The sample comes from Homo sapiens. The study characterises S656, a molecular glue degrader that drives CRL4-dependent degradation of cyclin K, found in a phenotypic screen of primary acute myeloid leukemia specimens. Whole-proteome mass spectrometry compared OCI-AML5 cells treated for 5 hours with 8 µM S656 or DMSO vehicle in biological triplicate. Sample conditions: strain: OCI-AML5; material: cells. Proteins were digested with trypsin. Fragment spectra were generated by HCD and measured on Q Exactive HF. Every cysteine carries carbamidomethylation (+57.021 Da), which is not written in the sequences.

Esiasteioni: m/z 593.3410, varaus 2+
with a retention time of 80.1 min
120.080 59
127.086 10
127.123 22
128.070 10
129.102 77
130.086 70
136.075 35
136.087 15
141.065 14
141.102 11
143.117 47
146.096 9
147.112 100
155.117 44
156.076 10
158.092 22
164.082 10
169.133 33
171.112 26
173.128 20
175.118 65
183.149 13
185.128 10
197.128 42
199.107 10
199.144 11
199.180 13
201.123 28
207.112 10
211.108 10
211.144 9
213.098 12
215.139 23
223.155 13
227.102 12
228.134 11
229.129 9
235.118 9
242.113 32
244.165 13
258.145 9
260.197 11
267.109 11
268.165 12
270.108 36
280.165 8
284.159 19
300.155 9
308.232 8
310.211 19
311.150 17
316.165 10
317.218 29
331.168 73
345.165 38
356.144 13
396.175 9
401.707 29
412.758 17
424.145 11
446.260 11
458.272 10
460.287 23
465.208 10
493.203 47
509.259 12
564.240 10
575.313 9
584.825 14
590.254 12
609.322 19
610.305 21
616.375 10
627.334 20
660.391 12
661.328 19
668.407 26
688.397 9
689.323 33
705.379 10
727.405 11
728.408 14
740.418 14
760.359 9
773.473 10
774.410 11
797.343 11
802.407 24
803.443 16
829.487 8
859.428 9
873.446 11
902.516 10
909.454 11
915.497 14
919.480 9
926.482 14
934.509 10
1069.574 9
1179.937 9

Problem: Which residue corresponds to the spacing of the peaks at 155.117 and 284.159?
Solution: gap=129.042; residue=glutamate (E); residue mass=129.043

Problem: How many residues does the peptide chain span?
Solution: 10 residues in total.

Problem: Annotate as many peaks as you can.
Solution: 147.112 is y_1, 260.197 is y_2, 317.218 is y_3, 446.260 is y_4, 660.391 is y_6, 773.473 is y_7, 902.516 is y_8, 155.117 is b_1, 284.159 is b_2, 627.334 is b_5, 740.418 is b_6, 926.482 is b_8, 129.102 is y_1-H2O, 130.086 is y_1-NH3, 396.175 is b_3-NH3, 509.259 is b_4-NH3, 609.322 is b_5-H2O, 610.305 is b_5-NH3, 909.454 is b_8-NH3, 127.123 is a_1, 584.825 is p-NH3(2+), 300.155 is LEG internal

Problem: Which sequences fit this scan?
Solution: (+26)-KEELTLEGIK
Chance of being right: 90%

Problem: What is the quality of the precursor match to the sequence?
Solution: The calculated m/z equals 593.3399; accordingly, the error equals +1.8 ppm.

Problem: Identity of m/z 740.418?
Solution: m/z 740.418 = b_6; the first 6 residues (KEELTL), charge 1+.